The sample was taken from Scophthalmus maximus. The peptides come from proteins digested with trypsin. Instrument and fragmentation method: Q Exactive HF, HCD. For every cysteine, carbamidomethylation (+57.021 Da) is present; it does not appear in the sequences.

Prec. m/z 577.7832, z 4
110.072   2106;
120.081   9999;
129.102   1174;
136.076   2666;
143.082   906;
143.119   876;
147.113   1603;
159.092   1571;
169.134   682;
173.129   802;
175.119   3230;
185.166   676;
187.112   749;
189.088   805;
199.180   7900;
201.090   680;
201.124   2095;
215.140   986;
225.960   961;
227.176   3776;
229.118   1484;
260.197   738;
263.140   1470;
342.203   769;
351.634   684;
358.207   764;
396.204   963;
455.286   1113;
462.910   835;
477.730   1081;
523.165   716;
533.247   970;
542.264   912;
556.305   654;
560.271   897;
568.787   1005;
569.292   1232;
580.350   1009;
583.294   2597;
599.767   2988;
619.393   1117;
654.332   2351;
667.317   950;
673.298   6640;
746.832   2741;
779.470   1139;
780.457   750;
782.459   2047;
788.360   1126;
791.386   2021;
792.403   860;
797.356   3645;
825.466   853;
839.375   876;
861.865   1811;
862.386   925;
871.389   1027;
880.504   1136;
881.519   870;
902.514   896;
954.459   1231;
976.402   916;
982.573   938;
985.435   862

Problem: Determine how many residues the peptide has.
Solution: It has 19 residues.

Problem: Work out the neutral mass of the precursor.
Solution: The expression (m/z − 1.00728) × 4 evaluates to 2307.104 Da.

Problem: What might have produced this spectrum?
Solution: LLLDLM(ox)TFFDEYHAGHVDR
Match confidence: confident, 99%

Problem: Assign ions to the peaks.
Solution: 175.119 -> y1, 583.294 -> y5, 654.332 -> y6, 791.386 -> y7, 396.204 -> y7^2, 954.459 -> y8, 477.730 -> y8^2, 599.767 -> y10^2, 673.298 -> y11^2, 746.832 -> y12^2, 797.356 -> y13^2, 227.176 -> b2, 455.286 -> b4, 533.247 -> y9-H2O^2, 788.360 -> y13-H2O^2, 861.865 -> y14-H2O^2, 199.180 -> a2, 201.124 -> LD-CO internal, 229.118 -> LD internal, 342.203 -> LLD internal, 110.072 -> H immonium, 120.081 -> F immonium, 136.076 -> Y immonium

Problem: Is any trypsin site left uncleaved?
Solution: Missed cleavages: none.

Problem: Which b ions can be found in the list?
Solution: b2 and b4.

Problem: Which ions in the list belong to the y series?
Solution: y1, y5, y6, y7, y8, y10, y11, y12 and y13.

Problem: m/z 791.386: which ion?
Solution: That's y7 at m/z 791.386, in other words the last 7 residues (HAGHVDR), charge 1+.